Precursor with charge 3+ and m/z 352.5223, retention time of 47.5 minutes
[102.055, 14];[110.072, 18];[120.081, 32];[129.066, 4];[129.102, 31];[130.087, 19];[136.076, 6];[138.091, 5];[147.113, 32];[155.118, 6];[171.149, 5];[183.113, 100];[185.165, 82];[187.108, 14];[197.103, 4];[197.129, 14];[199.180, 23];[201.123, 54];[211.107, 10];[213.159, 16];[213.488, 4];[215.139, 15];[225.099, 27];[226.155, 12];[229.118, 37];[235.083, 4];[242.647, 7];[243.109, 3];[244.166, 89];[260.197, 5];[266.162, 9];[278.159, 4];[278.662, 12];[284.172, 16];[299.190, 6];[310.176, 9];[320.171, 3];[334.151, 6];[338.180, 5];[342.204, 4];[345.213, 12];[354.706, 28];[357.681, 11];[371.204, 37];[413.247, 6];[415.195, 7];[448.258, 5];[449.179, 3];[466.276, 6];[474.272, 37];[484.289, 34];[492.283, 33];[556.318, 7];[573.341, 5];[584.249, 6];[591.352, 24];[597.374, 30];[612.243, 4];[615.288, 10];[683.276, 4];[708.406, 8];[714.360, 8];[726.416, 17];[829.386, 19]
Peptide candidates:
#1 LIDVN(-nh3)HYAK (tentative, 40%)
Neutral mass: 1054.545 Da
Assignments:
[102.055, 14] <?>;[110.072, 18] <imm(H)>;[120.081, 32] <?>;[129.066, 4] <?>;[129.102, 31] <y(1)-H2O>;[130.087, 19] <y(1)-NH3>;[136.076, 6] <imm(Y)>;[138.091, 5] <?>;[147.113, 32] <y(1)>;[155.118, 6] <?>;[171.149, 5] <?>;[183.113, 100] <?>;[185.165, 82] <?>;[187.108, 14] <?>;[197.103, 4] <?>;[197.129, 14] <?>;[199.180, 23] <a(2)>;[201.123, 54] <y(2)-NH3>;[211.107, 10] <?>;[213.159, 16] <?>;[213.488, 4] <?>;[215.139, 15] <?>;[225.099, 27] <?>;[226.155, 12] <?>;[229.118, 37] <?>;[235.083, 4] <?>;[242.647, 7] <?>;[243.109, 3] <?>;[244.166, 89] <?>;[260.197, 5] <?>;[266.162, 9] <?>;[278.159, 4] <?>;[278.662, 12] <?>;[284.172, 16] <?>;[299.190, 6] <?>;[310.176, 9] <?>;[320.171, 3] <?>;[334.151, 6] <?>;[338.180, 5] <b(6)++>;[342.204, 4] <b(3)>;[345.213, 12] <?>;[354.706, 28] <?>;[357.681, 11] <y(6)++>;[371.204, 37] <?>;[413.247, 6] <?>;[415.195, 7] <y(7)++>;[448.258, 5] <?>;[449.179, 3] <?>;[466.276, 6] <?>;[474.272, 37] <?>;[484.289, 34] <?>;[492.283, 33] <?>;[556.318, 7] <?>;[573.341, 5] <?>;[584.249, 6] <?>;[591.352, 24] <?>;[597.374, 30] <?>;[612.243, 4] <?>;[615.288, 10] <y(5)>;[683.276, 4] <?>;[708.406, 8] <?>;[714.360, 8] <y(6)>;[726.416, 17] <?>;[829.386, 19] <y(7)>

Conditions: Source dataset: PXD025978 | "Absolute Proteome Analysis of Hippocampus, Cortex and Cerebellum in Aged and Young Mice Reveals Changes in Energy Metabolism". Taxon: Mus musculus. Experimental condition: strain: C57BL/10J; extract: SDS lysate, MED FASP LysC and trypsin digest. Protease: trypsin. Acquisition details: instrument Q Exactive HF, fragmentation HCD.